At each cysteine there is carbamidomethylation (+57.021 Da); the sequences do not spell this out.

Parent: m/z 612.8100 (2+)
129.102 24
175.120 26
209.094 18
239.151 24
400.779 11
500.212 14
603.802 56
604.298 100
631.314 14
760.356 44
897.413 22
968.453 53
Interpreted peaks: {"y1 +R": 175.120, "y6": 631.314, "y7 +E": 760.356, "y8 +H": 897.413, "y9 +A": 968.453, "b2-H2O": 239.151, "precursor-H2O++": 603.802, "precursor-NH3++": 604.298}
Proposed sequence: QKAHEEANAAR (secure)
Mods: none
Elemental formula: C49H81N19O18
Calculated monoisotopic mass: 1223.6007 Da
Error: +3.9 ppm
Explained intensity: 83%
Bond coverage: 5 of 10
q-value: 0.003
Neutral mass: 1223.605 Da

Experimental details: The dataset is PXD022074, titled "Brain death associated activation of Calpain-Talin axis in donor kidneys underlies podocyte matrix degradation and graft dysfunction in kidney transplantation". The sample analysed here came from Homo sapiens. Sample conditions: run type: fraction series; material: kidney cortex biopsy, pooled; fraction: gel slice 09. Digested with trypsin. Spectra were acquired on Q Exactive HF.